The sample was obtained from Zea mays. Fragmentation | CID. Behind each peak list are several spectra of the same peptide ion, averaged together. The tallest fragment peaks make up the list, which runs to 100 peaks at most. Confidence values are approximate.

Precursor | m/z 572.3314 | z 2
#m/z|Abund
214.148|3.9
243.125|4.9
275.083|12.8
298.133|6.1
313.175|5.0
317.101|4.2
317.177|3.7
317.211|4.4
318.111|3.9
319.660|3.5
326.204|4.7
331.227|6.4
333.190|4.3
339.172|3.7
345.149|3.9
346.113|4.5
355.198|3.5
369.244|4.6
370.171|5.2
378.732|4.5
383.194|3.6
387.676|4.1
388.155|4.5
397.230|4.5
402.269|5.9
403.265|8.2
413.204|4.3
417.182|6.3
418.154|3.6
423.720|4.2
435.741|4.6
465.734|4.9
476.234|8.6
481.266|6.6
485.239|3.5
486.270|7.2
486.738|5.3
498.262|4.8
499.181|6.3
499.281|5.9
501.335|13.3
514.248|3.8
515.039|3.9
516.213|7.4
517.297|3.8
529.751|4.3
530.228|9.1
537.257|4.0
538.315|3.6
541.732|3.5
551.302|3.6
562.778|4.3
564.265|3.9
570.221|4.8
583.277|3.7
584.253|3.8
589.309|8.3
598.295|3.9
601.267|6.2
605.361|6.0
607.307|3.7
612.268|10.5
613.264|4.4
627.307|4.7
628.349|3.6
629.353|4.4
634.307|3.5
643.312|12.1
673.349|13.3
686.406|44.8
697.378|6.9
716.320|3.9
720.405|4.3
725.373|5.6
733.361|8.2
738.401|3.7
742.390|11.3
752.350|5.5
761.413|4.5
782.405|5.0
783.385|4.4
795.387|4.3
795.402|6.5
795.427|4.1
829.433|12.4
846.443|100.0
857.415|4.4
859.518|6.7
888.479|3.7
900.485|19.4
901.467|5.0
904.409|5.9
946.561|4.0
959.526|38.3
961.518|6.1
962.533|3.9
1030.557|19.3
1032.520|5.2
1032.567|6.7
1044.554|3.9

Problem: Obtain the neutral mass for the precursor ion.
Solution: The calculation (m/z − 1.00728) × 2 returns 1142.648 Da.

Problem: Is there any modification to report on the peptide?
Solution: Yes. Modification entry: carbamidomethylation on C4.

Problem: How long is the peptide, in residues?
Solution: 11 amino acid residues.

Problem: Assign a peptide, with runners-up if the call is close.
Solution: IAIC(cam)NAVAIAK [near certain, 99%]

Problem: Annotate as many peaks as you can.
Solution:
331.227  y3
345.149  int AIC(cam)
346.113  int C(cam)NA
388.155  int IC(cam)N
402.269  y4
423.720  y8²⁺
501.335  y5
643.312  b6
686.406  y7
725.373  b7-NH3
742.390  b7
795.427  b8-H2O
829.433  y8-NH3
846.443  y8
959.526  y9
1030.557  y10

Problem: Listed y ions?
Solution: y3, y4, y5, y7, y8, y9 and y10.

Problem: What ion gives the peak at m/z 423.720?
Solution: The peak at m/z 423.720 is assigned to y8²⁺, which represents the last 8 residues (CNAVAIAK), charge 2+.